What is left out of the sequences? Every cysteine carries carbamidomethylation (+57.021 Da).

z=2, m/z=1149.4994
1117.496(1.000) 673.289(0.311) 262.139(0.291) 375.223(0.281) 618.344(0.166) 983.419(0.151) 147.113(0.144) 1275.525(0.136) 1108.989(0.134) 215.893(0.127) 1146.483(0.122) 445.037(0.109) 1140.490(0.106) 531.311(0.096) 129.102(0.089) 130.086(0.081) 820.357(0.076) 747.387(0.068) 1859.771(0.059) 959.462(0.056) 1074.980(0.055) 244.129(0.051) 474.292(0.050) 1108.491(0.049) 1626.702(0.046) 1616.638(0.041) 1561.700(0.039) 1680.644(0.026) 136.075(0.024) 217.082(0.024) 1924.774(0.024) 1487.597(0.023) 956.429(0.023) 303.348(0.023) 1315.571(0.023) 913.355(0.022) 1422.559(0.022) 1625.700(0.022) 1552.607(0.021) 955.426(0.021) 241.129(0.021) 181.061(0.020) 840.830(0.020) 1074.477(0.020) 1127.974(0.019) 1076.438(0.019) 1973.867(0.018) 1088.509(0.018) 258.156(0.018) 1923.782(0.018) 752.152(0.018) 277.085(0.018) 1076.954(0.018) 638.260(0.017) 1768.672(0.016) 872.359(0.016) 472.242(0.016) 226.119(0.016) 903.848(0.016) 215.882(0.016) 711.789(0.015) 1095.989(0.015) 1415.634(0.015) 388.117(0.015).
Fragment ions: 147.113 [y1+ +K], 262.139 [y2+ +D], 375.223 [y3+ +L], 474.292 [y4+ +V], 531.311 [y5+ +G], 618.344 [y6+ +S], 747.387 [y7+ +E], 1315.571 [y11+], 1625.700 [y13+ +FY], 258.156 [b2+ +TR], 673.289 [b6+], 820.357 [b7+ +F], 983.419 [b8+ +Y], 1146.483 [b9+ +Y], 1275.525 [b10+ +E], 638.260 [b10++], 1422.559 [b11+ +M[+15.9949]], 711.789 [b11++], 1680.644 [b13+ +EE], 840.830 [b13++], 1923.782 [b16+ +SGV], 1076.438 [b18++ +LD], 129.102 [y1-H2O+], 130.086 [y1-NH3+], 244.129 [y2-H2O+], 959.462 [y9-CH4SO+], 1088.509 [y10-CH4SO+], 1561.700 [y13-CH4SO+], 241.129 [b2-NH3+], 1487.597 [b12-CH4SO+], 1616.638 [b13-CH4SO+], 903.848 [b15-H2O++], 1859.771 [b16-CH4SO+], 955.426 [a8+], 1117.496 [prec-CH4SO++], 1140.490 [prec-H2O++], 217.082 [internal ES], 277.085 [internal EM[+15.9949]], 136.075 [Y immonium], 956.429 [a8+ M+1], 1924.774 [b16+ M+1]
First choice: TREGNDFYYEM[+15.9949]EESGVLDK (firm, 99%)
Formula: C98H144N24O38S | Precursor mass error: +2.1 ppm | Explained intensity: 82% | Bonds covered: 14 of 18 | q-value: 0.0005 | Measured neutral mass: 2296.984 Da | Order not shown by the fragments: T1-R2, E3-D6

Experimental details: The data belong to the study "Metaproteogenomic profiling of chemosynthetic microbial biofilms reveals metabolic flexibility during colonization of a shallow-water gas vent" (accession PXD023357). Proteins were cut into peptides with trypsin.